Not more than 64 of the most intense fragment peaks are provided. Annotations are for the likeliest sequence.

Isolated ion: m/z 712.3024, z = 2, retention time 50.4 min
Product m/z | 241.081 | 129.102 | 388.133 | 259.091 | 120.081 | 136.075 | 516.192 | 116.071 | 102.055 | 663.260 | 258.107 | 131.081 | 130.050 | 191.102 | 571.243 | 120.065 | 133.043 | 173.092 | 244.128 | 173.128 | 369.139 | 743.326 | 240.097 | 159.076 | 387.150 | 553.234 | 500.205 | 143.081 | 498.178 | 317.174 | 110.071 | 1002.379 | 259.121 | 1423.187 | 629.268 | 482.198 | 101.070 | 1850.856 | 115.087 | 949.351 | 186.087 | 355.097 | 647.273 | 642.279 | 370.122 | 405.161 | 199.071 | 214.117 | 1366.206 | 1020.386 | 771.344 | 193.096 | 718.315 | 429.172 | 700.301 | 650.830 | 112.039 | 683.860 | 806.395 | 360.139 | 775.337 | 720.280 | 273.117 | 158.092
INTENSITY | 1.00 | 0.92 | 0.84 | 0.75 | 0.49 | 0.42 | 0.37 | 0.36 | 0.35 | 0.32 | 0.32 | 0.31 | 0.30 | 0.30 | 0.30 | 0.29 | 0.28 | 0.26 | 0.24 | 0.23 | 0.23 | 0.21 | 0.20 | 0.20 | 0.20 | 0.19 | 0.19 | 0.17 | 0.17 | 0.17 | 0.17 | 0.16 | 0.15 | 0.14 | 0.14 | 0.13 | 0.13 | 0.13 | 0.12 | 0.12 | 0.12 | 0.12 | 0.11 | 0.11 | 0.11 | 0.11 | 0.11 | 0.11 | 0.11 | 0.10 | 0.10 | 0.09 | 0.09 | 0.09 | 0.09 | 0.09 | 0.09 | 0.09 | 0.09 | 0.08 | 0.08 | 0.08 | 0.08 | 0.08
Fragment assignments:
120.065 y1
191.102 y2
130.050 b1
259.091 b2
388.133 b3
516.192 b4
663.260 b5
720.280 b6
949.351 b9
1020.386 b10
173.092 y2-H2O
244.128 y3-H2O
743.326 y10-H2O
241.081 b2-H2O
370.122 b3-H2O
498.178 b4-H2O
1002.379 b10-H2O
102.055 a1
360.139 a3
115.087 AA-CO internal
143.081 AA internal
214.117 AAA internal
240.097 EQ-H2O internal
258.107 EQ internal
369.139 EEQ-H2O internal
387.150 EEQ internal
101.070 immonium Q
120.081 immonium F
Likeliest peptide: [Acetyl]-SEEQFGGDGAAAAAT
Confidence in the match: near certain, 99%
Modifications: acetylation on the N-terminus | Elemental formula: C58H86N16O26 | Calculated monoisotopic mass: 1422.5899 Da | Error: +0.2 ppm | Cleavages seen: 10 of 14 | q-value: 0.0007 | Measured neutral mass: 1422.590 Da | Stretches of unproven order: G7-G9

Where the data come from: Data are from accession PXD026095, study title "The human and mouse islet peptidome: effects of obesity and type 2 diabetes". Species listed for the study: Homo sapiens and Mus musculus. Enzyme: none (no digestion step). Spectra from Q Exactive.